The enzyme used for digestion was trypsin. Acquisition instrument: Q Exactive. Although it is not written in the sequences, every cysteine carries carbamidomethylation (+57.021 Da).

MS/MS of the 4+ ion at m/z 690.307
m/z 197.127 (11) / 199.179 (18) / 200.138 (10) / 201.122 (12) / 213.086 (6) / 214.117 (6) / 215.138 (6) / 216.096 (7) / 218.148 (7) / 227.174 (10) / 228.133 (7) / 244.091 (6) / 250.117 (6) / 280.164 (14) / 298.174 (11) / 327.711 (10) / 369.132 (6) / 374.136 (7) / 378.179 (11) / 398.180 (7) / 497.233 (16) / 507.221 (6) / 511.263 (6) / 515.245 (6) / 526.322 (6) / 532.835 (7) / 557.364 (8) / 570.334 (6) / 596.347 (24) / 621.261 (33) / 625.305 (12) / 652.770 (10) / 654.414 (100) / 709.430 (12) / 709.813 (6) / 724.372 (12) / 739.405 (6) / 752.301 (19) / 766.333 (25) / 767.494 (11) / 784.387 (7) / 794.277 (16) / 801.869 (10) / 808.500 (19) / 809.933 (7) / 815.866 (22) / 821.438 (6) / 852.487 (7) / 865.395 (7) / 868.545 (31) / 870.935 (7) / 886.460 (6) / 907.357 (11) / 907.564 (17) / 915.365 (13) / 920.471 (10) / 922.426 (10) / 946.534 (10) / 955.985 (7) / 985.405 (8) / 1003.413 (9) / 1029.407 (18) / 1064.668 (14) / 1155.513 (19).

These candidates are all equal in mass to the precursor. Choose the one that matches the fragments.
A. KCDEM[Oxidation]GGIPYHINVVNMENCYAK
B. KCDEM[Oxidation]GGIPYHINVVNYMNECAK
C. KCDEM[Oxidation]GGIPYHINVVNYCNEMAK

Option: B; peptide: KCDEM[Oxidation]GGIPYHINVVNYMNECAK. Matching b and y ions: 11 for A, 15 for B and 12 for C.

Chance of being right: 99%
Annotated peaks:
ion	m/z
y2-18	200.138
y2-17	201.122
y2	218.148
internal GGI	228.133
b6^2	369.132
y3	378.179
internal PYH	398.180
y4	507.221
internal IPYH	511.263
y5	621.261
internal PYHIN	625.305
b11^2	652.770
internal PYHINV	724.372
y6	752.301
b13^2	766.333
b7	794.277
b14^2	815.866
b15^2	865.395
b8	907.357
y7	915.365
b16^2	922.426
y8	1029.407